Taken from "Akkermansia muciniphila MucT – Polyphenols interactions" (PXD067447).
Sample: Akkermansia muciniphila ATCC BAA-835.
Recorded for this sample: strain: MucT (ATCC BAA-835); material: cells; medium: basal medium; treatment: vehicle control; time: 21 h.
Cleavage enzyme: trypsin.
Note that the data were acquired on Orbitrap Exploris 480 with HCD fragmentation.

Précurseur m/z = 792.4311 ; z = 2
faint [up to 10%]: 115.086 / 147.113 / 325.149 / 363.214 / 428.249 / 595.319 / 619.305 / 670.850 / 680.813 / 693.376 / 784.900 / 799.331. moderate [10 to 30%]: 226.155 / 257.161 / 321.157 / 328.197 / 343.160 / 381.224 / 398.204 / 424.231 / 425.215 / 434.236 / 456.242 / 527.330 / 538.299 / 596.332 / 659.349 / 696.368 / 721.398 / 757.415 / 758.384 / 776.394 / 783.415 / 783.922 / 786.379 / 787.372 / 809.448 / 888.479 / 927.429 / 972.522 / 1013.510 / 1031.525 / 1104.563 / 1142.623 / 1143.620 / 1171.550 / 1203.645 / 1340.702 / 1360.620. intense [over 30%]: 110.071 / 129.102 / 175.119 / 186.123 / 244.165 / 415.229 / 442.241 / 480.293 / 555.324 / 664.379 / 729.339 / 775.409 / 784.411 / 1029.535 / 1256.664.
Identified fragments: 110.071: imm. H, 115.086: a2, 129.102: y1-H2O, 147.113: y1, 186.123: int. GK, 226.155: y2-H2O, 244.165: y2, 257.161: int. AGK, 328.197: b4, 363.214: y3-H2O, 381.224: y3, 424.231: b5-H2O, 425.215: b5-NH3, 442.241: b5, 480.293: y4, 527.330: a6, 538.299: b6-NH3, 555.324: b6, 595.319: y5, 670.850: b13++, 696.368: y6, 721.398: y13++, 758.384: b8-NH3, 775.409: b8, 783.922: prec-NH3++, 809.448: y7, 972.522: y8, 1029.535: y9, 1104.563: b11, 1142.623: y10, 1143.620: y10 isotope, 1203.645: b12, 1256.664: y11, 1340.702: b13
Best hit: AAGKNIGYLTDVHPK (99%)
Formula: C71H114N20O21 | Monoisotopic mass: 1582.8467 Da | Intensity explained: 64% | Bonds covered: 12 of 14 | Source protein: D-3-phosphoglycerate dehydrogenase (Amuc_0705, B2UQ07) | Protein positions: 244-258 | Observed mass: 1582.848 Da